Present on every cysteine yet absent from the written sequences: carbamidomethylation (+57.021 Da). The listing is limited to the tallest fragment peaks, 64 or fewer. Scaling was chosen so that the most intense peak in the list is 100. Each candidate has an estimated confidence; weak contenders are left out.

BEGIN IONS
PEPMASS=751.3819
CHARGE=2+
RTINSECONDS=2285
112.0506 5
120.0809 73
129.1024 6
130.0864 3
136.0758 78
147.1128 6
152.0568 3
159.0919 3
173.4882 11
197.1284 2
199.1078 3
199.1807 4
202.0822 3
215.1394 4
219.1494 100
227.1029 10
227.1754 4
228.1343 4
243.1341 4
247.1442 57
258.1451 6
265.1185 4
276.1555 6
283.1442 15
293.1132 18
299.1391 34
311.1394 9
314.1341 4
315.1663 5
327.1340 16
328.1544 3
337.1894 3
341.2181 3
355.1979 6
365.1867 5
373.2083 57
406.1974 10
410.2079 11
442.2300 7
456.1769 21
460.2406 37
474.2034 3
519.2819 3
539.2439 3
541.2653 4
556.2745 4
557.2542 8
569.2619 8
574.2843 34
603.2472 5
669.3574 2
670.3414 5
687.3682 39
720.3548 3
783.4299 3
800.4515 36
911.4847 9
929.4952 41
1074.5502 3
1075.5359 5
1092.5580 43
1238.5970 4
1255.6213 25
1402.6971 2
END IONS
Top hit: VFYYEILNSPEK, 99%
Modified residues: none
Calculated mass: 1500.7500 Da
Precursor error: -0.5 ppm
Cleavages seen: 11 of 11
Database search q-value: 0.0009
Termini: one end was not made by the enzyme
Peak assignments: 147.1128 is y1, 276.1555 is y2, 373.2083 is y3, 460.2406 is y4, 574.2843 is y5, 687.3682 is y6, 800.4515 is y7, 929.4952 is y8, 1092.5580 is y9, 1255.6213 is y10, 1402.6971 is y11, 247.1442 is b2, 410.2079 is b3, 129.1024 is y1-H2O, 130.0864 is y1-NH3, 258.1451 is y2-H2O, 355.1979 is y3-H2O, 442.2300 is y4-H2O, 556.2745 is y5-H2O, 557.2542 is y5-NH3, 669.3574 is y6-H2O, 670.3414 is y6-NH3, 783.4299 is y7-NH3, 911.4847 is y8-H2O, 1074.5502 is y9-H2O, 1075.5359 is y9-NH3, 1238.5970 is y10-NH3, 219.1494 is a2, 199.1078 is int. PE-CO, 199.1807 is int. IL-CO, 202.0822 is int. NS, 215.1394 is int. EI-CO, 227.1029 is int. PE, 227.1754 is int. IL, 228.1343 is int. LN, 243.1341 is int. EI, 265.1185 is int. YE-CO, 283.1442 is int. FY-CO, 293.1132 is int. YE, 299.1391 is int. YY-CO, 311.1394 is int. FY, 314.1341 is int. SPE, 315.1663 is int. LNS, 327.1340 is int. YY, 341.2181 is int. ILN, 406.1974 is int. YEI, 456.1769 is int. YYE, 474.2034 is int. FYY, 519.2819 is int. YEIL, 569.2619 is int. YYEI, 603.2472 is int. FYYE, 120.0809 is imm(F), 136.0758 is imm(Y)

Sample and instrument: The sample was prepared from Homo sapiens. Conditions of this sample: strain: SH-SY5Y; material: conditioned culture medium (secretome); genotype: wild type; medium: serum-free RPMI. Proteolytic enzyme: trypsin. Instrument: Orbitrap Fusion, HCD.